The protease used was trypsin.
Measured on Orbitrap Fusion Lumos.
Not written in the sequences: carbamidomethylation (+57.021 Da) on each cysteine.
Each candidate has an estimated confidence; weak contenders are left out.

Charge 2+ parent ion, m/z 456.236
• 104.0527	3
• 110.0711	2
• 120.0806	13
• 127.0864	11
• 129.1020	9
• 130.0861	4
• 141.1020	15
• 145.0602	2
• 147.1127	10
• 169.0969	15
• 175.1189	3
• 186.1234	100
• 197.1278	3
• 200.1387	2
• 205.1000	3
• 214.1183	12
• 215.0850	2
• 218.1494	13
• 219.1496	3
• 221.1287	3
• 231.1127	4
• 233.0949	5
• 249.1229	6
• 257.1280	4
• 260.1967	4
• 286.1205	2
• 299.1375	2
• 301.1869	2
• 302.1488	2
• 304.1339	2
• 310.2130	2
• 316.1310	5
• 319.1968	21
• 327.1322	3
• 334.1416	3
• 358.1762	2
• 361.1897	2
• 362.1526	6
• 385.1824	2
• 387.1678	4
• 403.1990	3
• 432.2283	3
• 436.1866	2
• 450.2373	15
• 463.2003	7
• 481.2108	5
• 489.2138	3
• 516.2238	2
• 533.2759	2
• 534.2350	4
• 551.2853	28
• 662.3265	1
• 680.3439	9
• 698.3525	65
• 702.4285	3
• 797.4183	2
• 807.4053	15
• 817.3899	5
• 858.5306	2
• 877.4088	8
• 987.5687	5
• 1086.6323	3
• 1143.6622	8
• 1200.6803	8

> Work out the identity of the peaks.
104.05 (immonium M); 120.08 (immonium F); 129.10 (y1-H2O); 130.09 (y1-NH3); 147.11 (y1); 186.12 (a2); 200.14 (y2-H2O); 205.10 (internal TM-CO); 214.12 (b2); 215.09 (internal TM-H2O); 218.15 (y2); 221.13 (internal FT-CO); 231.11 (internal FT-H2O); 233.09 (internal TM); 249.12 (internal FT); 286.12 (internal MTA-H2O); 301.19 (y3-H2O); 304.13 (internal MTA); 316.13 (internal TMT-H2O); 319.20 (y3); 334.14 (internal TMT); 361.19 (b3); 432.23 (y4-H2O); 450.24 (y4); 481.21 (internal FTMT); 533.28 (y5-H2O); 551.29 (y5); 680.34 (y6-H2O); 698.35 (y6); 797.42 (y7)

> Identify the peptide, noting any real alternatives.
NVFTMTAK (confidence 99%)